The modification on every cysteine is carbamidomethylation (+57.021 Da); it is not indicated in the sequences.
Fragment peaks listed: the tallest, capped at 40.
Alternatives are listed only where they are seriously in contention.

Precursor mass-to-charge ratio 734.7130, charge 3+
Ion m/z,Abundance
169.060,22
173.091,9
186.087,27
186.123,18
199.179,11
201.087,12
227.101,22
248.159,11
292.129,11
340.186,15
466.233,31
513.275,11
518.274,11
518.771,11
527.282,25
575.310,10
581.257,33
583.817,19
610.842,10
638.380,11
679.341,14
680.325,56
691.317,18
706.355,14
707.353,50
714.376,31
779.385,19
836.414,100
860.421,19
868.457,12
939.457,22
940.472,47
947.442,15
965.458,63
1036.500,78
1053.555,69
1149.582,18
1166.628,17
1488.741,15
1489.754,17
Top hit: GQTEGKIPELLAEGVVDSMTK [confident]
PTMs: none; Molecular formula: C94H160N24O34S; Calculated monoisotopic mass: 2201.1249 Da; Error: -3.5 ppm; Explained intensity: 80%; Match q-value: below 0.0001; Protein: Leukocyte elastase inhibitor (Serpinb1, G3GWX6); Location: 138-158; Protein's organism: Cricetulus griseus; Observed mass: 2201.117 Da
What each peak is: 248.159 -> y2 +TK, 466.233 -> y4 +SM, 581.257 -> y5 +D, 680.325 -> y6 +V, 779.385 -> y7 +V, 836.414 -> y8 +G, 965.458 -> y9 +E, 1036.500 -> y10 +A, 1149.582 -> y11 +L, 1488.741 -> y14 +PEL, 186.087 -> b2 +GQ, 714.376 -> b7, 940.472 -> b9 +PE, 1053.555 -> b10 +L, 527.282 -> b10++, 1166.628 -> b11 +L, 583.817 -> b11++, 947.442 -> y9-H2O, 169.060 -> b2-NH3, 518.274 -> b10-H2O++, 518.771 -> b10-NH3++, 575.310 -> b11-NH3++, 173.091 -> int. AE-CO, 186.123 -> int. GK, 201.087 -> int. AE, 227.101 -> int. PE, 340.186 -> int. IPE, 1489.754 -> y14 13C

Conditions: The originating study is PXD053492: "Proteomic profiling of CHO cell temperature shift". This one is from Cricetulus griseus. Peptides were generated by digestion with trypsin. These are HCD spectra acquired on Orbitrap Eclipse.